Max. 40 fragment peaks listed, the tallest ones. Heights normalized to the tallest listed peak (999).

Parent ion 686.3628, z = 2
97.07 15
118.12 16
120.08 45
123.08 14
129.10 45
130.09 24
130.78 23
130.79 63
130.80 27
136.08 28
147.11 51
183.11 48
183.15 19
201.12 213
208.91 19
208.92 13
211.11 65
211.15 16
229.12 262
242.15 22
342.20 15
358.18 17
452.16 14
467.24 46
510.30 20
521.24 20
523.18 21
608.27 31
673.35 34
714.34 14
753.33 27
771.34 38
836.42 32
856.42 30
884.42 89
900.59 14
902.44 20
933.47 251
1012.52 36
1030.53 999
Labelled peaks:
y1-H2O	129.10
y1-NH3	130.09
imm. Y	136.08
y1	147.11
int. IP-CO	183.15
a2	201.12
b2-H2O	211.11
int. IP	211.15
b2	229.12
b3	342.20
int. PPY	358.18
y7++	467.24
y4	510.30
int. PPYY	521.24
int. PPYYS	608.27
y5	673.35
int. PPYYSY	771.34
y6	836.42
y7	933.47
y8-H2O	1012.52
y8	1030.53
Top candidate: EVIPPYYSYLK
Posterior probability: 99%
Theoretical neutral mass: 1370.7122 Da
Precursor mass error: -0.8 ppm
Intensity explained: 81%
Backbone bonds with an ion: 7 of 10
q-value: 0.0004
Source protein: Tyrosyl-DNA phosphodiesterase 2 (TDP2, O95551)
Taxon: Homo sapiens

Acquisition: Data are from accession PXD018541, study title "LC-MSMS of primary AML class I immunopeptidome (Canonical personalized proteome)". Source organism: Homo sapiens. Conditions of this sample: material: leukemic blasts; clinical group: acute myeloid leukemia; extract: MHC class I peptides. Was there a digestion step? No, the peptides were measured without protease treatment. The measurements were made on Q Exactive HF.